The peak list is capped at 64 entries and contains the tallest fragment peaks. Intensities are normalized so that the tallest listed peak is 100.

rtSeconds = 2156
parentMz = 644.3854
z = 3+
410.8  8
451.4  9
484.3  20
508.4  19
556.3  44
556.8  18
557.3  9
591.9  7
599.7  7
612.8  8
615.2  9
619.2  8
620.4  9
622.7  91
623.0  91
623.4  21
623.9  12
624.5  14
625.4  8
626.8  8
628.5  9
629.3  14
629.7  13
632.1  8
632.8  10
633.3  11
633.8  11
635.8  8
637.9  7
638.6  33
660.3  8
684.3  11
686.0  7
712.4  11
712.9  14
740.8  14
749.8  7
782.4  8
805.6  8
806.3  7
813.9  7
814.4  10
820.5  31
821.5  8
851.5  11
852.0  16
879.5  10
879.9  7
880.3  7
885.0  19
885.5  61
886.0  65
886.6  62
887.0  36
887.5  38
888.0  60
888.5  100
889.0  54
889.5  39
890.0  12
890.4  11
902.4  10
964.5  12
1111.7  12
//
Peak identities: 451.4 is y1, 508.4 is y2, 820.5 is y5, 410.8 is y5(2+), 964.5 is y7, 484.3 is b3(2+), 1111.7 is b5, 556.3 is b5(2+), 712.4 is b8(2+), 740.8 is b9(2+), 619.2 is y3-17, 638.6 is precursor-18(3+), 821.5 is y5+i
Best candidate: (+304.21)-K(+304.21)TEGSPSQGK(+304.21) (prob. 0.90)
Modified residues: a TMTpro tag on the N-terminus, a TMTpro tag on K1 and a TMTpro tag on K10
Calculated mass: 1930.1305 Da
Error: +2.0 ppm
Explained intensity: 17%
Bonds covered: 4 of 9
Observed mass: 1930.134 Da

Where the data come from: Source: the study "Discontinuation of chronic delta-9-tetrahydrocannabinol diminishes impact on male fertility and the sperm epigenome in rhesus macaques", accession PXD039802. The sample material stems from Macaca mulatta. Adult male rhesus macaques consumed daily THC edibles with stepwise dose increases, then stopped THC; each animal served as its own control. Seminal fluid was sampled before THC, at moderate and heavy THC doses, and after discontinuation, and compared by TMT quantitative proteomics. Conditions of this sample: run type: fraction series; material: seminal fluid; mixed conditions: pre-THC, moderate THC, heavy THC and post-discontinuation samples plus pooled reference. Peptides were produced with trypsin as the protease. MS instrument: Orbitrap Fusion. Fragment tolerance: 0.5 m/z.